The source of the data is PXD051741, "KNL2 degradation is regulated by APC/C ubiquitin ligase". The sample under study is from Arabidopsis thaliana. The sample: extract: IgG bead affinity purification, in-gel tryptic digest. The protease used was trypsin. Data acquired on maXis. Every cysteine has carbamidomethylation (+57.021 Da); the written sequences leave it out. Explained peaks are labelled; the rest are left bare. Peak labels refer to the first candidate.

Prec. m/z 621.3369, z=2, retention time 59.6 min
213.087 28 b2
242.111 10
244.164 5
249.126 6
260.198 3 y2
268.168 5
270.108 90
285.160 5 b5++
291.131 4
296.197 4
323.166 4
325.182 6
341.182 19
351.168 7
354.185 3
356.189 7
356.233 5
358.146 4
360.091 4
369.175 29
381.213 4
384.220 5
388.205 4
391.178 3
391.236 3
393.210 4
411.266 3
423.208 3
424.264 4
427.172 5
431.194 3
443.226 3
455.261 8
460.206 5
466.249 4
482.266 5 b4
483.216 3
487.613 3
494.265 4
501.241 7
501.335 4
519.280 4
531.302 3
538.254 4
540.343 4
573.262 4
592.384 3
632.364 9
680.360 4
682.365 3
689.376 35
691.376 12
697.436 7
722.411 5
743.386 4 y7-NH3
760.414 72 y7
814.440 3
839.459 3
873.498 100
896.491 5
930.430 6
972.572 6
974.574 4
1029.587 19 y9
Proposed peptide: DPLRSVPCGLK (0.80)
Precursor neutral mass: 1240.659 Da